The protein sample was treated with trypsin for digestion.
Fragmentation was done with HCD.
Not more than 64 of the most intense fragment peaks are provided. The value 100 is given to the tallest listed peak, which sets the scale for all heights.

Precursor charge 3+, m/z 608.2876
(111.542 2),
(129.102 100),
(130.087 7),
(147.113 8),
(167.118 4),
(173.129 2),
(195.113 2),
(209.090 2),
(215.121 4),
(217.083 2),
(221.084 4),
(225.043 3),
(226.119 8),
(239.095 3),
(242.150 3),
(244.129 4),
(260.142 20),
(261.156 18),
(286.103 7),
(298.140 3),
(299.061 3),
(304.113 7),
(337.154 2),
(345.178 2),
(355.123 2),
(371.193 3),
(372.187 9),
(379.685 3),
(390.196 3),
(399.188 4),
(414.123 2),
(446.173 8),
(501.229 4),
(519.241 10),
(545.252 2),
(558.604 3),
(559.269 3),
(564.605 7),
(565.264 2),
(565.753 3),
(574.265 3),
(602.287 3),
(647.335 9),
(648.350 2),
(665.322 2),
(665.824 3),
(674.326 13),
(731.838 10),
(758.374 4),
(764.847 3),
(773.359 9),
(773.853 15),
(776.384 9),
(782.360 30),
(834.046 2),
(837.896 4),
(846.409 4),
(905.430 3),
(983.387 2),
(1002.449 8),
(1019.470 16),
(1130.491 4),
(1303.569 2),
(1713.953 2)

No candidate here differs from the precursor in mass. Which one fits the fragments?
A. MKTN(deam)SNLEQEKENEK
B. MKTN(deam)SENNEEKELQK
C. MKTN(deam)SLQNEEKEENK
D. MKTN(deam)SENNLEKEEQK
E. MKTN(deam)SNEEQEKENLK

The answer is C, MKTN(deam)SLQNEEKEENK.

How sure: firm
Ion assignments:
129.102	y1-H2O
130.087	y1-NH3
147.113	y1
217.083	internal-TN(deam)
242.150	internal-LQ
244.129	y2-NH3
260.142	b2
261.156	y2
286.103	internal-TN(deam)S-H2O
304.113	internal-TN(deam)S
345.178	internal-KTN(deam)
372.187	y3-H2O
379.685	y6-H2O++
390.196	y3
501.229	y4-H2O
519.241	y4
564.605	y14+++
565.264	y9-H2O++
565.753	y9-NH3++
574.265	y9++
602.287	precursor-H2O+++
647.335	y5
665.322	y11-H2O++
665.824	y11-H2O++ M+1
674.326	y11++
731.838	y12++
758.374	y6-H2O
773.359	y13-H2O++
773.853	y13-NH3++
776.384	y6
782.360	y13++
837.896	y14-NH3++
846.409	y14++
905.430	y7
1019.470	y8
1130.491	y9-NH3